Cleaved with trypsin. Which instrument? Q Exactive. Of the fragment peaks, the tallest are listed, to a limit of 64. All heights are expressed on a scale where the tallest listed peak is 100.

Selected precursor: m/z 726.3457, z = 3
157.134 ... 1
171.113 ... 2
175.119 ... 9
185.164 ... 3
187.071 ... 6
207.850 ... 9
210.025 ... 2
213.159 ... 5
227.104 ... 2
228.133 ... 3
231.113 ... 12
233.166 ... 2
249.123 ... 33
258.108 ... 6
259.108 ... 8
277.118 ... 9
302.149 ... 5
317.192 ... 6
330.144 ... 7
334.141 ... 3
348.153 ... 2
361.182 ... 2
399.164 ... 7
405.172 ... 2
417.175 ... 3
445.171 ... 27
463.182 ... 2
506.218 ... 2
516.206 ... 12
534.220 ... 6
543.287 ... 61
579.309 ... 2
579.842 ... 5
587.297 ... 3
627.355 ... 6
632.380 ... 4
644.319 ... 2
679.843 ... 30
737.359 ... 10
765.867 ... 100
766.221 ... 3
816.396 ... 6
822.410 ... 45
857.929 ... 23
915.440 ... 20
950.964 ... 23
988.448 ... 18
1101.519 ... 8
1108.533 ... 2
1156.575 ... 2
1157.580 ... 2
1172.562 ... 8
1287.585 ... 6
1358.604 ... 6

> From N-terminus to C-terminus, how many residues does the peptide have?
The peptide is 20 residues long.

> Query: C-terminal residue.
Arginine, symbol R.

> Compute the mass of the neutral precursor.
A neutral mass of 2176.015 Da follows from (m/z − 1.00728) × 3.

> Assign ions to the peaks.
175.12 [y1], 317.19 [y3], 543.29 [y5], 587.30 [y10^2], 644.32 [y11^2], 679.84 [y12^2], 737.36 [y13^2], 765.87 [y14^2], 822.41 [y15^2], 857.93 [y16^2], 915.44 [y17^2], 950.96 [y18^2], 277.12 [b2], 348.15 [b3], 463.18 [b4], 534.22 [b5], 1156.58 [y10-17], 259.11 [b2-18], 330.14 [b3-18], 445.17 [b4-18], 516.21 [b5-18], 249.12 [a2], 171.11 [int IG], 187.07 [int AD], 227.10 [int PE], 258.11 [int ADA], 334.14 [int FAD], 1157.58 [y10-17+i]

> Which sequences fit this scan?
{"EFADAIGDANPVYRDPEAAR": "very high"}

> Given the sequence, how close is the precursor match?
Theoretical m/z 726.3468; mass error -1.5 ppm.